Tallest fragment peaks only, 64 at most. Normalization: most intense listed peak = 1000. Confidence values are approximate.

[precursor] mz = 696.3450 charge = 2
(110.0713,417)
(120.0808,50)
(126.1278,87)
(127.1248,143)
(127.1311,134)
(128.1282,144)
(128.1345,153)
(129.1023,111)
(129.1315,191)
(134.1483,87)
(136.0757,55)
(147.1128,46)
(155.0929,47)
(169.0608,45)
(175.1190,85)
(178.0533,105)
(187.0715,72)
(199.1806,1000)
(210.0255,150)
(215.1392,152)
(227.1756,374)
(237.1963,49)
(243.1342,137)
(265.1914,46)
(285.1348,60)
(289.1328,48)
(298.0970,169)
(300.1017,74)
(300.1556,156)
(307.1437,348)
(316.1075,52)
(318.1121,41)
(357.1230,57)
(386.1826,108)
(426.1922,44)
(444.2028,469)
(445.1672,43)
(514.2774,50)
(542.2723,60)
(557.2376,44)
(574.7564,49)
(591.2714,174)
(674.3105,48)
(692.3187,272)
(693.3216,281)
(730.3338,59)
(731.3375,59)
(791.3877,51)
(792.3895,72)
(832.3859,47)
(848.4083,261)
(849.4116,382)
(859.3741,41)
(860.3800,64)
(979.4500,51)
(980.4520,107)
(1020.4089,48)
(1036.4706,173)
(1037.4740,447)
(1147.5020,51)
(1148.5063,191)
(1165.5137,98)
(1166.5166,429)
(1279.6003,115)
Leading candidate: ILEGMGVTFHC[Carbamidomethyl]K, confident, 99%
Formula: C61H98N16O17S2 | Intensity explained: 55% | Bonds covered: 10 of 11 | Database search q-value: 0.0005 | From protein: Titin (Ttn, A2ASS6) | Position in protein: 1304-1315 | Species: Mus musculus | Residues whose order the peaks leave open: none
Fragment matches: y1+ (147.1128); y2+ (307.1437); y3+ (444.2028); y4+ (591.2714); y5+ (692.3187); y6+ (791.3877); y7+ (848.4083); y8+ (979.4500); y9+ (1036.4706); y10+ (1165.5137); b2+ (227.1756); y1-H2O+ (129.1023); y2-H2O+ (289.1328); y3-H2O+ (426.1922); y5-H2O+ (674.3105); y10-H2O+ (1147.5020); a2+ (199.1806); int(EG-H2O) (169.0608); int(EG) (187.0715); int(LE-CO) (215.1392); int(LE) (243.1342); int(FH) (285.1348); int(HC[Carbamidomethyl]) (298.0970); int(EGM-H2O) (300.1017); int(LEG) (300.1556); int(EGM) (318.1121); int(TFH) (386.1826); int(FHC[Carbamidomethyl]) (445.1672); immonium H (110.0713); immonium F (120.0808)

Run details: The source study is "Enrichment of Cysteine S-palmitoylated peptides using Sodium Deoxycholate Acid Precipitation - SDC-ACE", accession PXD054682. Species listed for the study: Acyrthosiphon pisum and Mus musculus. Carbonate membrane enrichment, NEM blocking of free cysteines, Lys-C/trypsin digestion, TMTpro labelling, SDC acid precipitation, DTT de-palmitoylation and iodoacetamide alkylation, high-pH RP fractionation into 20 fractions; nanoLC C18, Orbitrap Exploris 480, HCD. Experimental condition: material: tissue membrane protein fraction (pooled TMT mix of six tissues); tmt channels: kidney, heart, brain, liver, brown adipose tissue, white adipose tissue (2 replicates each), tissue mixture; extract: SDC-ACE enriched de-palmitoylated peptides; method: TMTpro labelling, high pH RP fractionation, Orbitrap Exploris 480, HCD; fraction: high pH fraction 03. The protein sample was treated with trypsin for digestion. Fragmentation mode: HCD.